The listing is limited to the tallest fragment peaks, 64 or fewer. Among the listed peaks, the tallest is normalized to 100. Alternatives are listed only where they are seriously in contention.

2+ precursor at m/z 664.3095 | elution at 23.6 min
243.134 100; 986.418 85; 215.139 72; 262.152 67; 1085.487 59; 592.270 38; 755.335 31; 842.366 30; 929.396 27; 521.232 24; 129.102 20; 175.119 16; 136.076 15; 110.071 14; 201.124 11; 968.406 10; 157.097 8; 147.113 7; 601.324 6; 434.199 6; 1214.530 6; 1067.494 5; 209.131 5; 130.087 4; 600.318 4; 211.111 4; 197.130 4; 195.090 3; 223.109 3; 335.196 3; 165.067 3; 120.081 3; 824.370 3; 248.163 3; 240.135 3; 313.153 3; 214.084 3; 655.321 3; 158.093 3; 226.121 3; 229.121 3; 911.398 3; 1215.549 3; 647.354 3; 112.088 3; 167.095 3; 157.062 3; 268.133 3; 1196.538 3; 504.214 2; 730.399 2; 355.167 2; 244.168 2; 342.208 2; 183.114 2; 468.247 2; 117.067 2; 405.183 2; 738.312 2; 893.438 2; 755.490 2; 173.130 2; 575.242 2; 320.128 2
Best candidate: LEVGSSYASGDSR
How sure: high
Mass error: -0.5 ppm | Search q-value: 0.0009 | Observed mass: 1326.604 Da | Stretches of unproven order: G10-D11
Peak assignments:
ion	m/z
y1+	175.119
y2+	262.152
y4+	434.199
y5+	521.232
y6+	592.270
y7+	755.335
y8+	842.366
y9+	929.396
y10+	986.418
y11+	1085.487
y12+	1214.530
b2+	243.134
y1-NH3+	158.093
y6-NH3+	575.242
y7-NH3+	738.312
y10-H2O+	968.406
b5-H2O+	468.247
a2+	215.139
internal-VG-CO	129.102
internal-VG	157.097
internal-EV-CO	201.124
internal-EV	229.121
R-NH3 immonium	112.088
Y immonium	136.076

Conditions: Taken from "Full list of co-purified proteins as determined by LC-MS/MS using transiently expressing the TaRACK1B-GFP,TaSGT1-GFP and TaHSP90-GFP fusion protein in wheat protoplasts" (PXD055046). The biological material was derived from Triticum aestivum. Experimental condition: material: protoplasts; genotype: transient expression of TaSGT1-GFP; treatment: bait TaSGT1-GFP; time: 16 h after transfection; extract: immunoprecipitation eluate. Proteins were digested with trypsin. Spectra were acquired by HCD fragmentation.